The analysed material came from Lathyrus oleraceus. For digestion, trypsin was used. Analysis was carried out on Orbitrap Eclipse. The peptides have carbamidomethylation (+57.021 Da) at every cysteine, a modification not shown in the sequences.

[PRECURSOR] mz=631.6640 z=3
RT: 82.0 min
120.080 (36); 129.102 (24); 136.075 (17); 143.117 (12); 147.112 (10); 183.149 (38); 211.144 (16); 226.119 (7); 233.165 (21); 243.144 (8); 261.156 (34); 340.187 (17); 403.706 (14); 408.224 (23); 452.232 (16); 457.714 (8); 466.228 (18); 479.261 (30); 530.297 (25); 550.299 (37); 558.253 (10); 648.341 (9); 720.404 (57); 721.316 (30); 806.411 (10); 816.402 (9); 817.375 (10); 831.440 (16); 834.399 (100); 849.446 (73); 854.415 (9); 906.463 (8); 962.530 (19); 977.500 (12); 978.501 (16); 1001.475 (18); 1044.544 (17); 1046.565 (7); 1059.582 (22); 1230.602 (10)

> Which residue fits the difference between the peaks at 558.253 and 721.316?
The gap equals 163.063 and corresponds to tyrosine (Y), which has a residue mass of 163.063.

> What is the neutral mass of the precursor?
1891.970 Da [(m/z − 1.00728) × 3].

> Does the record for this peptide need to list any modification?
No.

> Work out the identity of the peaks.
147.11  y(1)
261.16  y(2)
408.22  y(3)
479.26  y(4)
550.30  y(5)
720.40  y(7)
849.45  y(8)
962.53  y(9)
1059.58  y(10)
530.30  y(10)^2
558.25  b(5)
721.32  b(6)
834.40  b(7)
466.23  b(8)^2
1044.54  b(9)
1230.60  b(11)
129.10  y(1)-H2O
243.14  y(2)-H2O
831.44  y(8)-H2O
817.38  b(7)-NH3
457.71  b(8)-NH3^2
183.15  LP-CO internal
211.14  LP internal
340.19  PIE internal
120.08  immonium F
136.08  immonium Y

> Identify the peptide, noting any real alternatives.
GENKEYLPIEGLAAFNK - near certain, 99%